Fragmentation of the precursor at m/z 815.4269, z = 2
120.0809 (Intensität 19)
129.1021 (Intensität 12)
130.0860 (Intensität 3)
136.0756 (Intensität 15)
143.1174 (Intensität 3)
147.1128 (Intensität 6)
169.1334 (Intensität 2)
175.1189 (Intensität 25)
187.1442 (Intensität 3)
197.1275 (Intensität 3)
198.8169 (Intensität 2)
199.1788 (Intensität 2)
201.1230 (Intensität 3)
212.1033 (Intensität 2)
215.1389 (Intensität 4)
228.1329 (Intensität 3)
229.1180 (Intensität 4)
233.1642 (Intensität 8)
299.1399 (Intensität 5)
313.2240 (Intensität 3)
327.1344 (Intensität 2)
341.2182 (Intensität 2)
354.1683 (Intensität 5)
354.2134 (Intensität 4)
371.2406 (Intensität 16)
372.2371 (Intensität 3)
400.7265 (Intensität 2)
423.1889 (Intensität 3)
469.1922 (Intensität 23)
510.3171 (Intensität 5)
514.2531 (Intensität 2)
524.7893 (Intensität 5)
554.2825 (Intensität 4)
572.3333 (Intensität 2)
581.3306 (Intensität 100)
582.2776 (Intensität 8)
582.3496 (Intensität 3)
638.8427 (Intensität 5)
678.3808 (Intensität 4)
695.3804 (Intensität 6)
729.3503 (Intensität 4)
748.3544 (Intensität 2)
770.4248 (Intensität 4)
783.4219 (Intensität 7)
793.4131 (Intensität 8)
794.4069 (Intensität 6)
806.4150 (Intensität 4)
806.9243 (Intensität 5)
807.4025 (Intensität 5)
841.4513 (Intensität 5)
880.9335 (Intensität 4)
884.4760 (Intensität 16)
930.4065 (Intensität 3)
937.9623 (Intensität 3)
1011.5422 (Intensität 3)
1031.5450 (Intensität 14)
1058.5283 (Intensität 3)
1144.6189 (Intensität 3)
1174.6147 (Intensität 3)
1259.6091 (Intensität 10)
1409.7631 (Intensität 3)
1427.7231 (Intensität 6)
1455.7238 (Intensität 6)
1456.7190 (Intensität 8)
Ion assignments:
immonium F	120.08
internal PV-CO	169.13
y1	175.12
internal PV	197.13
internal LD-CO	201.12
internal LD	229.12
b3	354.17
y3-NH3	354.21
y3	371.24
y6^2+	400.73
b4	469.19
y4-NH3	510.32
y8^2+	524.79
a5	554.28
y9-H2O^2+	572.33
y9^2+	581.33
b5	582.28
y10^2+	638.84
y11^2+	695.38
b6	729.35
y6-NH3	783.42
parent-H2O^2+	806.42
y7-NH3	884.48
y8-NH3	1031.55
y9-NH3	1144.62
b10	1259.61
b12	1455.72
b12 isotope	1456.72
Candidates, best first:
1. (pyro)-QELDLFTC(cam)LRPVR, 99%
PTMs: cyclisation to pyroglutamate on the N-terminus and carbamidomethylation on C8
Error: +2.9 ppm
Bond coverage: 8 of 12
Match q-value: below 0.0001
Protein: Isocitrate dehydrogenase [NADP] (BATR1942_12350, A0ABM5M049)
Protein positions: 111-123
Measured neutral mass: 1628.839 Da
Residues the ladder does not order: Q1-E2, C8-R10, P11-V12

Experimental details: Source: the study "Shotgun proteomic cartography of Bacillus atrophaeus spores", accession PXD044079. Sample: Bacillus atrophaeus ATCC 9372. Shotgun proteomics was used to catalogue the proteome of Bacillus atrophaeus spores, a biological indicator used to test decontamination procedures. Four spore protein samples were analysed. Sample details: strain: ATCC 9372; material: spores; extract: SDS-PAGE single band, trypsin digest. The digesting enzyme was trypsin. The spectra were recorded on Q Exactive HF.